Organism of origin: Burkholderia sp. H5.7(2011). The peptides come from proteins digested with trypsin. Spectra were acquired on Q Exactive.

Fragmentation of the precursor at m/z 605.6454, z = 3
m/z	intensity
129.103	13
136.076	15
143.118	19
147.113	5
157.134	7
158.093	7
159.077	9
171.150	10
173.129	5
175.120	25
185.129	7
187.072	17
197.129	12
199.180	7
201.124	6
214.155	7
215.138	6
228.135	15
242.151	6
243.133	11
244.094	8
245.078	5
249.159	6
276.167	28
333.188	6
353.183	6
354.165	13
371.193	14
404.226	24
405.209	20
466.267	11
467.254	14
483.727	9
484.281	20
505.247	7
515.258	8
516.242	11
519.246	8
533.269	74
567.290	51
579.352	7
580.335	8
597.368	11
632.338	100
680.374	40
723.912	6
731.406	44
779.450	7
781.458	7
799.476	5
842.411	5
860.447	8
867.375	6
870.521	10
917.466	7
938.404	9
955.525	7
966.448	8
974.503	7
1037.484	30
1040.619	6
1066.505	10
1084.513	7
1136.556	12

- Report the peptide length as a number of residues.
  It contains 16 residues.

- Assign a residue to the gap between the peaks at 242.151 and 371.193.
  The interval measures 129.042 and matches glutamate (E), residue mass 129.043.

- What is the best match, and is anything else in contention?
  QIELIEDGGEVVQETR [0.99]

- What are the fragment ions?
  158.093 y1-NH3, 159.077 internal-GE-CO, 175.120 y1, 187.072 internal-GE, 214.155 a2, 215.138 internal-IE-CO, 228.135 internal-VQ, 242.151 b2, 243.133 internal-IE, 244.094 internal-GGE, 245.078 internal-ED, 276.167 y2, 353.183 b3-H2O, 354.165 b3-NH3, 371.193 b3, 405.209 y3, 466.267 b4-H2O, 467.254 b4-NH3, 484.281 b4, 515.258 y4-H2O, 516.242 y4-NH3, 533.269 y4, 579.352 b5-H2O, 580.335 b5-NH3, 597.368 b5, 632.338 y5, 731.406 y6, 860.447 y7, 917.466 y8, 1066.505 b10-H2O, 1084.513 b10

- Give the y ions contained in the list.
  y1, y2, y3, y4, y5, y6, y7 and y8.

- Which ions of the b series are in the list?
  b2, b3, b4, b5 and b10.

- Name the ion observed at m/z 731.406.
  The peak at m/z 731.406 belongs to y6, i.e. the last 6 residues (VVQETR), charge 1+.

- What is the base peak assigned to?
  The peak at m/z 632.338 belongs to y5, i.e. the last 5 residues (VQETR), charge 1+.